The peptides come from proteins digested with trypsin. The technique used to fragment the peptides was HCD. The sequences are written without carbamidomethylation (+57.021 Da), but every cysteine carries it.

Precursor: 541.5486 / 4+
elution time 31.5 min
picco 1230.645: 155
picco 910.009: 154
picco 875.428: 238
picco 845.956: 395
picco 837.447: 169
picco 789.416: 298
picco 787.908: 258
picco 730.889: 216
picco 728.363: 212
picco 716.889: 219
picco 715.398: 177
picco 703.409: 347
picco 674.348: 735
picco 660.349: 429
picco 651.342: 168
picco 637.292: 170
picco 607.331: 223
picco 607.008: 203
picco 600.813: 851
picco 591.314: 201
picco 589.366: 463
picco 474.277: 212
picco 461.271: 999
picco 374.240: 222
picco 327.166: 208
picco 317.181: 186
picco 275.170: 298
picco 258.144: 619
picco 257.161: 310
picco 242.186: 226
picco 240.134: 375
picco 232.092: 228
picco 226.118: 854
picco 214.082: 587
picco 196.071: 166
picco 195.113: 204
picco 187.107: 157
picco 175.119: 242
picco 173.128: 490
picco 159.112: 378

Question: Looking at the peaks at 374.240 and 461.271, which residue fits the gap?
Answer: Between the peaks lies a gap of 87.031, matching serine (S), for which the residue mass is 87.032.

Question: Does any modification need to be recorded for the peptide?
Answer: None.

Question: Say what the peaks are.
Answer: 275.170 = y2 +QK | 374.240 = y3 +V | 461.271 = y4 +S | 589.366 = y5 +K | 703.409 = y6 +N | 789.416 = y13 2+ | 845.956 = y14 2+ +I | 910.009 = y15 2+ +K | 607.008 = y15 3+ | 232.092 = b3 +GSS | 715.398 = b7 | 600.813 = b11 2+ | 674.348 = b12 2+ +F | 730.889 = b13 2+ +L | 787.908 = b14 2+ +N | 257.161 = y2-H2O | 258.144 = y2-NH3 | 837.447 = y14-NH3 2+ | 214.082 = b3-H2O | 327.166 = b4-H2O | 159.112 = internal SV-CO | 187.107 = internal SV | 242.186 = internal LK

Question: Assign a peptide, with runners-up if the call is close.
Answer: GSSLKIEERAEFLNKSVQK
Estimated probability: 99%

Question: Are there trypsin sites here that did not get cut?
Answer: Missed sites: 3, after K5, R9 and K15.